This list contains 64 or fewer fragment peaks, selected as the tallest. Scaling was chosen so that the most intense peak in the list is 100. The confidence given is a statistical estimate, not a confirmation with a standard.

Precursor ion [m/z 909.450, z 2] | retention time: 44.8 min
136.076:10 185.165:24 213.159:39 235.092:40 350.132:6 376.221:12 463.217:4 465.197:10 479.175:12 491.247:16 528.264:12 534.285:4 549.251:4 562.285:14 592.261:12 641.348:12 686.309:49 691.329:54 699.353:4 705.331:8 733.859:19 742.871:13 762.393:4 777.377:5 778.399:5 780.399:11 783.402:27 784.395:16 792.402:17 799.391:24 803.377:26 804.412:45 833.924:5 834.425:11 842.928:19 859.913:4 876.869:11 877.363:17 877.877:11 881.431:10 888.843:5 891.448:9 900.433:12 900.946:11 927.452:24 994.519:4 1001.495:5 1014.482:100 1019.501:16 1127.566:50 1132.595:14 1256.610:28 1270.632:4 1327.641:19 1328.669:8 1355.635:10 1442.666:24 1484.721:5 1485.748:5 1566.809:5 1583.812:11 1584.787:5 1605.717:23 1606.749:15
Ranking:
* VLYDAEISQIHQSVTD (prob. 99%)
Modifications: none; Formula: C79H124N20O29; Calculated monoisotopic mass: 1816.8843 Da; Matched intensity: 76%; Backbone bonds with an ion: 15 of 15; Taxon: Homo sapiens; Precursor neutral mass: 1816.885 Da
Fragment assignments: 235.092 -> y2, 549.251 -> y5, 686.309 -> y6, 799.391 -> y7, 927.452 -> y8, 1014.482 -> y9, 1127.566 -> y10, 1256.610 -> y11, 1327.641 -> y12, 1442.666 -> y13, 803.377 -> y14²⁺, 859.913 -> y15²⁺, 213.159 -> b2, 376.221 -> b3, 491.247 -> b4, 562.285 -> b5, 691.329 -> b6, 804.412 -> b7, 891.448 -> b8, 1019.501 -> b9, 1132.595 -> b10, 699.353 -> b12²⁺, 1484.721 -> b13, 742.871 -> b13²⁺, 1583.812 -> b14, 792.402 -> b14²⁺, 842.928 -> b15²⁺, 1001.495 -> b9-H2O, 733.859 -> b13-H2O²⁺, 783.402 -> b14-H2O²⁺, 833.924 -> b15-H2O²⁺, 185.165 -> a2, 900.433 -> precursor-H2O²⁺, 350.132 -> int(YDA), 463.217 -> int(LYDA), 479.175 -> int(YDAE), 136.076 -> imm(Y)

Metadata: The sample was taken from Homo sapiens. The fragmentation method was HCD.